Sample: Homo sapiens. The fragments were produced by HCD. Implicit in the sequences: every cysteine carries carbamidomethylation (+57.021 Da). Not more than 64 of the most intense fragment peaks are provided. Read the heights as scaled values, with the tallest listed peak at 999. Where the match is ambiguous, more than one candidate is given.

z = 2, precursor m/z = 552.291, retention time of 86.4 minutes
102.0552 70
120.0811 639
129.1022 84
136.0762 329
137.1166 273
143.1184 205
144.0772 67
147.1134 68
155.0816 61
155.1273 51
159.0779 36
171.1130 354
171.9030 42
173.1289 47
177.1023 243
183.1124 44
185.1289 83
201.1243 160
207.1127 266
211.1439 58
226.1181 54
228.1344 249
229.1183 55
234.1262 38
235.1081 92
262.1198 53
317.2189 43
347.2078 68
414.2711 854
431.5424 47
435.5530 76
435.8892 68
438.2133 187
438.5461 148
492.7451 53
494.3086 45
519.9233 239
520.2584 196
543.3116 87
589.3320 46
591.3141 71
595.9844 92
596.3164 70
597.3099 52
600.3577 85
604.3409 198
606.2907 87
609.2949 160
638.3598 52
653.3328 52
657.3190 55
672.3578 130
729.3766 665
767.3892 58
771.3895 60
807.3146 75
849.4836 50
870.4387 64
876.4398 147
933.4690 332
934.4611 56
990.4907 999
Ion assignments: {"y1": 147.1134, "y3": 317.2189, "y4": 414.2711, "y5": 543.3116, "y6": 672.3578, "y7": 729.3766, "y8": 876.4398, "y9": 933.4690, "y10": 990.4907, "b2": 171.1130, "b3": 228.1344, "y1-H2O": 129.1022, "a2": 143.1184, "internal PG": 155.0816, "internal GGF": 262.1198, "imm E": 102.0552, "imm F": 120.0811}
Suggested sequence: IGGFGEEPGIK (almost certain, 99%)
Modified residues: none; Elemental formula: C50H78N12O16; Monoisotopic mass: 1102.5659 Da; Matched intensity: 53%; Protein match: Immediate early response 3-interacting protein 1 (IER3IP1, Q9Y5U9); Protein's organism: Homo sapiens; Residues whose order the peaks leave open: G9-I10